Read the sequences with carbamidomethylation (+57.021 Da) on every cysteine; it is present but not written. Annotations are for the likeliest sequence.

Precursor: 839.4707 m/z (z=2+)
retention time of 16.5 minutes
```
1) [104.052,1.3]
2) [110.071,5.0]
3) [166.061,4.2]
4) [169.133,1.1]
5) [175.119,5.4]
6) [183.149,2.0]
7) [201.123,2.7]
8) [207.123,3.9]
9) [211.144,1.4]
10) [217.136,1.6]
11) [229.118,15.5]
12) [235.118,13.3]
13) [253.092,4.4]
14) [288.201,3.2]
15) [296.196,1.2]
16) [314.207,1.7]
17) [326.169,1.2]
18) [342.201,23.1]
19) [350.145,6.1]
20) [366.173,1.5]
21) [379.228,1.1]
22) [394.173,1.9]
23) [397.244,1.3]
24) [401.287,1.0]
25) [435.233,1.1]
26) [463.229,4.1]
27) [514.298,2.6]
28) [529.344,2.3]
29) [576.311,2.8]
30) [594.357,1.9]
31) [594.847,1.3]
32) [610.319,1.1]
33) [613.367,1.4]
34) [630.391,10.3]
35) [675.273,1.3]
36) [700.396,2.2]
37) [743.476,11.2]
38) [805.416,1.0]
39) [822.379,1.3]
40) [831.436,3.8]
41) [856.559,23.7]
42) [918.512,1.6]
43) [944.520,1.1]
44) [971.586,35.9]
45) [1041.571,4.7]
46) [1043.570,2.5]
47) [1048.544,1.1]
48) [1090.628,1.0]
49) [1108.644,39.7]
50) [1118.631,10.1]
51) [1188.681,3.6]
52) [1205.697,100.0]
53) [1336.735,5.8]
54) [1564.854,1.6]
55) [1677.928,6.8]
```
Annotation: 1205.70 (y10+); 1108.64 (y9+); 971.59 (y8+); 856.56 (y7+); 342.20 (b3+); 229.12 (b2+); 235.12 (internal PH); 743.48 (y6+); 630.39 (y5+); 1677.93 (precursor+); 350.15 (internal PHD); 1336.74 (y11+); 175.12 (y1+); 110.07 (Imm-H); 253.09 (internal HD); 463.23 (internal PHDL); 207.12 (internal PH-CO); 288.20 (y2+); 576.31 (internal PHDLI); 201.12 (a2+); 529.34 (y4+); 314.21 (a3+); 1564.85 (y13+); 613.37 (y5-NH3+); 822.38 (b7+); 104.05 (Imm-M); 1048.54 (b9+); 401.29 (y3+); 1090.63 (y9-H2O+)
Peptide call: IDLMPHDLITQLLR, very high, 99%
Formula: C75H128N20O21S | Mass error: -0.9 ppm | Cleavages seen: 13 of 13 | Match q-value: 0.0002 | Precursor neutral mass: 1676.927 Da

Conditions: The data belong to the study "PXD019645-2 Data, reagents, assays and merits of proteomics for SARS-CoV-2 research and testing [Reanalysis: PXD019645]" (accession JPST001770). Digestion was done with trypsin. Note that the instrument was Orbitrap Fusion Lumos.